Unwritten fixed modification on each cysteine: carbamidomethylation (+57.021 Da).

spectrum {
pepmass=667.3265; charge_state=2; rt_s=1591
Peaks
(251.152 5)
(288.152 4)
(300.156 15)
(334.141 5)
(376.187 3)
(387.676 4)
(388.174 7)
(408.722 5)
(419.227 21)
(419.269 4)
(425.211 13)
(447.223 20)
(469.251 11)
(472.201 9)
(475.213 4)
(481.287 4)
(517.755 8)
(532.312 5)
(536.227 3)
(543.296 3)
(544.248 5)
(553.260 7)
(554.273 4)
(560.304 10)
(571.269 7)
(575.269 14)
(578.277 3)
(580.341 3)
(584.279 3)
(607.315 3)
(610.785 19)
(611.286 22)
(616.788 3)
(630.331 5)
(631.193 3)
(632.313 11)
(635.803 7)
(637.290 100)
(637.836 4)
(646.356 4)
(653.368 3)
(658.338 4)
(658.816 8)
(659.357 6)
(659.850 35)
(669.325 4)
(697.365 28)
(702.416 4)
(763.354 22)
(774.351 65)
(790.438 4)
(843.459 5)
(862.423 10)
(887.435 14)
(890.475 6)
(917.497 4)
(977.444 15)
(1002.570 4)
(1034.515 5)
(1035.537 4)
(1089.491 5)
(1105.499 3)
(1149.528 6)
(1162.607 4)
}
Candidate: IADFIHPDYSR
Probability: 0.99
Mods: none
Calculated mass: 1332.6463 Da
Explained intensity: 60%
Bond coverage: 7 of 10
Observed mass: 1332.638 Da
Order not fixed by the main ion series: P7-D8, Y9-R11
Peak assignments: 637.290 is y5+ | 774.351 is y6+ | 697.365 is b6+ | 611.286 is y10++ isotope | 419.227 is a4+ | 447.223 is b4+ | 610.785 is y10++ | 300.156 is b3+ | 887.435 is y7+ | 575.269 is y9++ | 425.211 is y3+ | 560.304 is b5+ | 517.755 is y8++ | 658.816 is precursor-NH3++ | 571.269 is b10-H2O++ | 1149.528 is y9+ | 251.152 is internal-IH | 334.141 is internal-ADF | 1034.515 is y8+ | 532.312 is a5+ | 387.676 is y6++ | 376.187 is internal-DFI

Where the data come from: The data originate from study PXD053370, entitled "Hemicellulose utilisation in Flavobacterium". This one is from Flavobacterium sp. F52. Whole-cell proteomics of Flavobacterium strains grown on xyloglucan versus glucose as sole carbon source to identify the machinery for xyloglucan utilisation. Triplicate cultures were compared by label-free quantification, revealing an induced polysaccharide utilisation locus (XyGUL). Recorded for this sample: strain: DSM2064 (UW101); material: whole cells; medium: minimal A medium with xyloglucan. Proteolysis was carried out with trypsin. Measured on Orbitrap Fusion.